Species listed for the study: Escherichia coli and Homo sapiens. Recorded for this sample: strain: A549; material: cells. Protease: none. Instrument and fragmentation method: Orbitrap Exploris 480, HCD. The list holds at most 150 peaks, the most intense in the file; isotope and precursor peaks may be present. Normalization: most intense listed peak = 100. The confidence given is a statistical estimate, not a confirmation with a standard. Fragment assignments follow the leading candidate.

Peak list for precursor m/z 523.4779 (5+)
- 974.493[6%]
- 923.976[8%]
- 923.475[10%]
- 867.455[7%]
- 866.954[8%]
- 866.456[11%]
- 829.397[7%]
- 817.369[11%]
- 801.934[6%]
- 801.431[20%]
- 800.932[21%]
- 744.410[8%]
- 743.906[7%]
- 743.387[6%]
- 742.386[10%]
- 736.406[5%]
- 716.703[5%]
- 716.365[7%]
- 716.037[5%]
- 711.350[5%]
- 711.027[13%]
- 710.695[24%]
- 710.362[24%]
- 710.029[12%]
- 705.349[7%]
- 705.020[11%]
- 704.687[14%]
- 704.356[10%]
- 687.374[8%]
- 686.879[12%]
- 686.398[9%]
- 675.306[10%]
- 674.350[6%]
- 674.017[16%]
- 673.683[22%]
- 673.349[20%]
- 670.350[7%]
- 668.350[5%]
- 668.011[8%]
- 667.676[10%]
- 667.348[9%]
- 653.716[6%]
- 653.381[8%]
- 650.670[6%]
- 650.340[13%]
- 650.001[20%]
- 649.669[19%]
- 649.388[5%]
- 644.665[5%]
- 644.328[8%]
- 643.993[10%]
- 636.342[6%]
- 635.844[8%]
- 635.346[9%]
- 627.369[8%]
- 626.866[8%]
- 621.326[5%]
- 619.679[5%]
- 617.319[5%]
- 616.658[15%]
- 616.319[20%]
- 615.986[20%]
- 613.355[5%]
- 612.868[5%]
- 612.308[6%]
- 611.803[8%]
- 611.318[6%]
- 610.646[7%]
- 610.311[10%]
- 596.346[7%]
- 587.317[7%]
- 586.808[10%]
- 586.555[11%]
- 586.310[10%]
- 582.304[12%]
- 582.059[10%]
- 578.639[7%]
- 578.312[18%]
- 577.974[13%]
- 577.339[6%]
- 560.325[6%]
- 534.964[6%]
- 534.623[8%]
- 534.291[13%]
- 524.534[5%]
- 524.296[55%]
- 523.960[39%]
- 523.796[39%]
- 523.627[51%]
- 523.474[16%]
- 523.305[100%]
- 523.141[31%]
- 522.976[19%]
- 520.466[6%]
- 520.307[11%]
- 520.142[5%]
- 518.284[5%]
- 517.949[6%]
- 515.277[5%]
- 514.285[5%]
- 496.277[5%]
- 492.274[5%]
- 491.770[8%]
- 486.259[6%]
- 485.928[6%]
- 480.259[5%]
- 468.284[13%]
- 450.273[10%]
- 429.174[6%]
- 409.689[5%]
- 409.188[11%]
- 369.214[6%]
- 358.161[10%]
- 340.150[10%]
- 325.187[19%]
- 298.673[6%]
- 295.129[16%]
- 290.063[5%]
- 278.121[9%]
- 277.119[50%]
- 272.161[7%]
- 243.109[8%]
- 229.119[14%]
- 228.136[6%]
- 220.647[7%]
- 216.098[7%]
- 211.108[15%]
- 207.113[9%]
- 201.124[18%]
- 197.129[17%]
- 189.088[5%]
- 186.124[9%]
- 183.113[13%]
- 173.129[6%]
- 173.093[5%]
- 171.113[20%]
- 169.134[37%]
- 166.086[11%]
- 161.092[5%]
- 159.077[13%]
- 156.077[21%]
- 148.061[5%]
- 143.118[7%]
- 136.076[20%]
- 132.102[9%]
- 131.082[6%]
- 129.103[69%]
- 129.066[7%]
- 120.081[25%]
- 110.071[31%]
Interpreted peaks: y(1) +H 156.08 | y(2) +S 243.11 | y(4) +GE 429.17 | y(7) +GKK 742.39 | y(11)²⁺ 612.87 | y(12)²⁺ +F 686.40 | y(13)²⁺ +D 743.91 | y(13)³⁺ 496.28 | y(14)²⁺ +N 800.93 | y(14)³⁺ 534.29 | y(15)²⁺ +M 866.46 | y(15)³⁺ 577.97 | y(16)²⁺ +N 923.48 | y(16)³⁺ 615.99 | y(17)³⁺ +T 649.67 | y(18)³⁺ +A 673.35 | y(19)³⁺ +Q 716.04 | b(2) +IG 171.11 | b(3) +T 272.16 | b(4) +P 369.21 | b(5) +V 468.28 | b(6) +Q 596.35 | y(6)-H2O 667.35 | b(5)-H2O 450.27 | a(2) 143.12 | int. PVQ 325.19 | int. PVQATN 611.32 | imm. H 110.07 | imm. F 120.08 | y(14)³⁺ 13C 534.62 | y(15)³⁺ 13C 578.31 | y(16)³⁺ 13C 616.32 | y(16)³⁺ 13C2 616.66 | y(17)³⁺ 13C 650.00 | y(17)³⁺ 13C2 650.34 | y(17)³⁺ 13C3 650.67 | y(6)-H2O 13C 668.35 | y(18)³⁺ 13C 673.68 | y(18)³⁺ 13C2 674.02 | y(18)³⁺ 13C3 674.35 | y(19)³⁺ 13C 716.37 | y(19)³⁺ 13C2 716.70 | y(7) 13C 743.39 | y(13)²⁺ 13C 744.41 | y(14)²⁺ 13C 801.43 | y(14)²⁺ 13C2 801.93 | y(15)²⁺ 13C 866.95 | y(15)²⁺ 13C2 867.46 | y(16)²⁺ 13C 923.98
Hits: {"IGTPVQATNMNDFKRVVGKKGESH": "99%"}
Mods: none | Formula: C112H185N35O35S | Monoisotopic mass: 2612.3493 Da | Mass error: +1.5 ppm | Explained intensity: 31% | Cleavages seen: 16 of 23 | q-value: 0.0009 | Source protein: Thioredoxin-like protein 1 (TXNL1, O43396) | Protein positions: 266-289 | Observed mass: 2612.353 Da | Residues whose order the peaks leave open: I1-G2, K14-V17, G18-K20, G21-E22